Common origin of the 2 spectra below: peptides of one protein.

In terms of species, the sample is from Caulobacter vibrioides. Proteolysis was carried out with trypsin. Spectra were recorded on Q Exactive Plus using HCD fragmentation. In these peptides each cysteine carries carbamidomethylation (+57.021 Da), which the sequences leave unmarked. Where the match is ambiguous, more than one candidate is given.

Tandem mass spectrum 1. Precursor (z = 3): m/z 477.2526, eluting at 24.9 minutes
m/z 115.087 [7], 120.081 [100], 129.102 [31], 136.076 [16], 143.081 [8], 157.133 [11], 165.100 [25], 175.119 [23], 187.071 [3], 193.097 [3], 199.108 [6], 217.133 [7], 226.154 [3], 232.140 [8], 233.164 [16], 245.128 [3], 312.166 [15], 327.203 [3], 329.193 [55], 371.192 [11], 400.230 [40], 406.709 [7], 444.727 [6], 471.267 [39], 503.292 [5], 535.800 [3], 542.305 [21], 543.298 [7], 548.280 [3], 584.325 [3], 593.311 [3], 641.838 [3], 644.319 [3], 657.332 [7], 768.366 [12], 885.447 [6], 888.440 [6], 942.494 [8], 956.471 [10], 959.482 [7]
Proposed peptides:
1) FPTKADLDAAAPGR, 99%
Assignments: 175.119 -> y1; 232.140 -> y2; 329.193 -> y3; 165.100 -> y3(2+); 400.230 -> y4; 471.267 -> y5; 542.305 -> y6; 657.332 -> y7; 885.447 -> y9; 956.471 -> y10; 593.311 -> y12(2+); 641.838 -> y13(2+); 245.128 -> b2; 888.440 -> b8; 444.727 -> b8(2+); 959.482 -> b9; 312.166 -> y3-17; 217.133 -> a2; 115.087 -> int(AA-28); 143.081 -> int(AA); 187.071 -> int(AD); 199.108 -> int(PT); 327.203 -> int(PTK); 371.192 -> int(LDAA); 120.081 -> imm F

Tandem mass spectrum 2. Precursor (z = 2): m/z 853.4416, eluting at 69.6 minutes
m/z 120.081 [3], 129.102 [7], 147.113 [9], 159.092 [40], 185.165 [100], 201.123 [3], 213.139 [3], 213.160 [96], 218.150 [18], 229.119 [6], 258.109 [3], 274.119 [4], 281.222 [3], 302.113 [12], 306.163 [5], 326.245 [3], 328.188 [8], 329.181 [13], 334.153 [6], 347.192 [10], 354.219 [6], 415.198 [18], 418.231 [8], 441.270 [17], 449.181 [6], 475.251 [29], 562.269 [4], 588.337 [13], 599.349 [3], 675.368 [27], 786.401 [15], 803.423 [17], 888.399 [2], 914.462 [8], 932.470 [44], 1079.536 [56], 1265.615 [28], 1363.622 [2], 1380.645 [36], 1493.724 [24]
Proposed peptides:
1) LVLDWFEQSLGAEAK, 99%
Assignments: 147.113 -> y1; 218.150 -> y2; 347.192 -> y3; 418.231 -> y4; 475.251 -> y5; 588.337 -> y6; 675.368 -> y7; 803.423 -> y8; 932.470 -> y9; 1079.536 -> y10; 1265.615 -> y11; 1380.645 -> y12; 1493.724 -> y13; 213.160 -> b2; 326.245 -> b3; 441.270 -> b4; 129.102 -> y1-18; 201.123 -> y2-17; 329.181 -> y3-18; 786.401 -> y8-17; 914.462 -> y9-18; 1363.622 -> y12-17; 185.165 -> a2; 229.119 -> int(LD); 258.109 -> int(EQ); 274.119 -> int(DW-28); 302.113 -> int(DW); 328.188 -> int(VLD); 334.153 -> int(WF); 415.198 -> int(LDW); 449.181 -> int(DWF); 562.269 -> int(LDWF); 120.081 -> imm F; 159.092 -> imm W

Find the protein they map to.
Metal-dependent hydrolase (CCNA_00695, A0A0H3C7L1).

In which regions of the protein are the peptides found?
FPTKADLDAAAPGR (140-153), LVLDWFEQSLGAEAK (357-371).

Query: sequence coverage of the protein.
They account for 29 of the protein's 544 residues (5%).